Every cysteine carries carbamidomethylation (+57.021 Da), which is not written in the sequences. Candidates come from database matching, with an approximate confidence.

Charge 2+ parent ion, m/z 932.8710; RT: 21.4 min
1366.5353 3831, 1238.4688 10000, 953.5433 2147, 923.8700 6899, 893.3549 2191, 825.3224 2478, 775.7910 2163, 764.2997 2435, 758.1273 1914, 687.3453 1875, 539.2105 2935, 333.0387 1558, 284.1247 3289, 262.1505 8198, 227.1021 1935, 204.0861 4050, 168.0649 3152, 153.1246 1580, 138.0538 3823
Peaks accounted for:
227.1021 → int(PE)
262.1505 → y2
284.1247 → int(GPE)
539.2105 → b6-NH3
764.2997 → y6
825.3224 → y15^2
893.3549 → y7
923.8700 → precursor-H2O^2
1238.4688 → y10
1366.5353 → y12
Top candidate: QSGPEGASEEEEEEDSR (prob. 90%)
Monoisotopic mass: 1863.7242 Da
Matched intensity: 66%
Backbone bonds with an ion: 6 of 16
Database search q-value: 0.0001
Protein match: HEAT repeat-containing protein (TGGT1_216590, S7UM02)
Location: 446-462
Protein's organism: Toxoplasma gondii
Order taken from the database: Q1-S2, G3-E5, G6-A7, S8-E10, E12-D15, S16-R17

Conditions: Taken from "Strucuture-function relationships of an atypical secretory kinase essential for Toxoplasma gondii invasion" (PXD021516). Sampled organism(s): Toxoplasma gondii GT1. Toxoplasma gondii tachyzoites with the rhoptry kinase RON13 knocked down were compared with parental parasites. RON4 was immunoprecipitated and analysed by mass spectrometry to study the RON complex. The study aims to show how RON13 affects phosphorylation and invasion. The protease used was trypsin. Note that the instrument was Q Exactive Plus.